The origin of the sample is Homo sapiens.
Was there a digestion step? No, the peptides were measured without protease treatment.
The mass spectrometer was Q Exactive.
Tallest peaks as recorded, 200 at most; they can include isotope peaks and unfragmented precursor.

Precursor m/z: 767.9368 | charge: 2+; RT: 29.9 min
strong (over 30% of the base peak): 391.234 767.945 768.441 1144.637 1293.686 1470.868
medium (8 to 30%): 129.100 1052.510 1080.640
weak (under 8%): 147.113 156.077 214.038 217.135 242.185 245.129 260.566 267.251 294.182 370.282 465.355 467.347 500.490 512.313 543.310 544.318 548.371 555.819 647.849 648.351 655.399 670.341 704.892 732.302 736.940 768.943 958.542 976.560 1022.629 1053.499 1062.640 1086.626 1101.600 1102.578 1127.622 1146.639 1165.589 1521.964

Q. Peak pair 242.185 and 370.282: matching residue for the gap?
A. The distance between the peaks is 128.097, which fits the residue mass of lysine (K), 128.095.

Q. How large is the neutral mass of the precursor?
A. Taking the proton mass 1.00728 off the m/z and then multiplying by 2 gives 1533.859 Da.

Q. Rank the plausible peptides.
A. KIKLAM[Oxidation]EQSVPFK (99%)

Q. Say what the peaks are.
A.
y1 147.113
y2 294.182
y3 391.234
y9 1052.510
y10 1165.589
y11 1293.686
b2 242.185
b3 370.282
b8 958.542
b10 1144.637
y10-CH4SO 1101.600
b4-H2O 465.355
b10-CH4SO 1080.640
b10-NH3 1127.622
internal-PF-CO 217.135
internal-PF 245.129

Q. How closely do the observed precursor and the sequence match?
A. Theory gives m/z 767.9367; the error is then +0.1 ppm.

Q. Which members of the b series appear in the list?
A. b2, b3, b8 and b10.

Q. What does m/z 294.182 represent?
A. That's y2 at m/z 294.182, in other words the last 2 residues (FK), charge 1+.